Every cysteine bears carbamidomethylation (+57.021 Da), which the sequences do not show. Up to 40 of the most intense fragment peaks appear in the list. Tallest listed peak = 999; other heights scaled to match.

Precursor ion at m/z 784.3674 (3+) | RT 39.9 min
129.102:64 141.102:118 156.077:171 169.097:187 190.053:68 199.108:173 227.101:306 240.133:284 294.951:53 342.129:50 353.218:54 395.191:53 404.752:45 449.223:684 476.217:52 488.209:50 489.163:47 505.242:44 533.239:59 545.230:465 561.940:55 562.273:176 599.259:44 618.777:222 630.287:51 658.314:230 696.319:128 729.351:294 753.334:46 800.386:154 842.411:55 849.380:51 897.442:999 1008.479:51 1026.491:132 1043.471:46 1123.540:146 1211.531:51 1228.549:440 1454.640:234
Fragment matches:
- 141.102: internal PA-CO
- 156.077: y1
- 169.097: internal PA
- 199.108: internal PE-CO
- 227.101: internal PE
- 240.133: b2-H2O
- 342.129: internal DPE
- 353.218: internal PAAL
- 395.191: internal PEPA
- 449.223: b9++
- 476.217: b4
- 488.209: y5
- 505.242: b10-NH3++
- 533.239: b5
- 545.230: y6
- 562.273: y12++
- 630.287: b6
- 658.314: y7
- 729.351: y8
- 800.386: y9
- 897.442: b9
- 1008.479: b10-H2O
- 1026.491: b10
- 1123.540: y12
- 1211.531: b12-NH3
- 1228.549: b12
- 1454.640: b14
Hits: {"KESMGPPGLESDPEPAALGSSSAH": "firm, 99%"}
PTMs: none | Formula: C98H155N27O38S | Theoretical neutral mass: 2350.0747 Da | Share of listed intensity explained: 86% | Species: Homo sapiens

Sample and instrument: This one is from Homo sapiens. Peptides were fragmented with HCD.